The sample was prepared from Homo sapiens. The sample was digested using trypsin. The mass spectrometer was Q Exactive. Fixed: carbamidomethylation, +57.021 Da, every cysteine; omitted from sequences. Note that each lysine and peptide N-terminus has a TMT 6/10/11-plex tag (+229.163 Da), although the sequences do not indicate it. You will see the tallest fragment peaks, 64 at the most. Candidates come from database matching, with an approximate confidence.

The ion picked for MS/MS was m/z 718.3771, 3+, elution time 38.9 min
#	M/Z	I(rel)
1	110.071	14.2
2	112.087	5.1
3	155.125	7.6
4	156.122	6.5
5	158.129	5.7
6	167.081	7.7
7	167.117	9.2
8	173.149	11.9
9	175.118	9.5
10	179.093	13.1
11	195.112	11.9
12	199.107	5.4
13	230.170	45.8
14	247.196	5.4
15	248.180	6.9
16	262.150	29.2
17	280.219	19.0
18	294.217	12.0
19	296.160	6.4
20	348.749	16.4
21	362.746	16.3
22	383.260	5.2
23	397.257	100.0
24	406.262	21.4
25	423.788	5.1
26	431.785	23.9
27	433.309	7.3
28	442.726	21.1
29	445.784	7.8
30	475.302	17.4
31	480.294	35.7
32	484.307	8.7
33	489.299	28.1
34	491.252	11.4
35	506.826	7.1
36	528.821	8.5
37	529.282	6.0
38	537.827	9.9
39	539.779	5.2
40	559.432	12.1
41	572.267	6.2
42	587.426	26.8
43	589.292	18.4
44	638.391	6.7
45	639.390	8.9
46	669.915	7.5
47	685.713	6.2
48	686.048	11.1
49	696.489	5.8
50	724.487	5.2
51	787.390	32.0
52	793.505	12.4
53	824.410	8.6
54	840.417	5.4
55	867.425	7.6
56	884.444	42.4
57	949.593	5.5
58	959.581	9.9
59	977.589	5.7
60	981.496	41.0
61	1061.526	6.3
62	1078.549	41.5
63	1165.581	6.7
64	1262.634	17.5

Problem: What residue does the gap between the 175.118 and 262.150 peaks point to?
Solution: The distance between the peaks is 87.032, which fits the residue mass of serine (S), 87.032.

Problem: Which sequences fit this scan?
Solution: KHS[+79.9663]PSPPPPTPTESR (near certain, 99%)

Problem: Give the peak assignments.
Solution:
- 110.071: H immonium
- 112.087: R-NH3 immonium
- 167.117: int PP-CO
- 175.118: y_1
- 195.112: int PP
- 199.107: int PT
- 230.170: whole tag
- 262.150: y_2
- 294.217: b_1 2+
- 296.160: int PPT
- 362.746: b_2 2+
- 397.257: b_3-H3PO4 2+
- 442.726: y_8 2+
- 445.784: b_4-H3PO4 2+
- 489.299: b_5-H3PO4 2+
- 491.252: y_9 2+
- 529.282: b_5-H2O 2+
- 537.827: b_6-H3PO4 2+
- 539.779: y_10 2+
- 559.432: a_1
- 572.267: y_5-NH3
- 587.426: b_1
- 589.292: y_5
- 685.713: parent-H3PO4 3+
- 686.048: parent-H3PO4 3+ isotope
- 696.489: a_2
- 724.487: b_2
- 787.390: y_7
- 793.505: b_3-H3PO4
- 867.425: y_8-NH3
- 884.444: y_8
- 977.589: b_5-H3PO4
- 981.496: y_9
- 1061.526: y_10-NH3
- 1078.549: y_10
- 1165.581: y_11
- 1262.634: y_12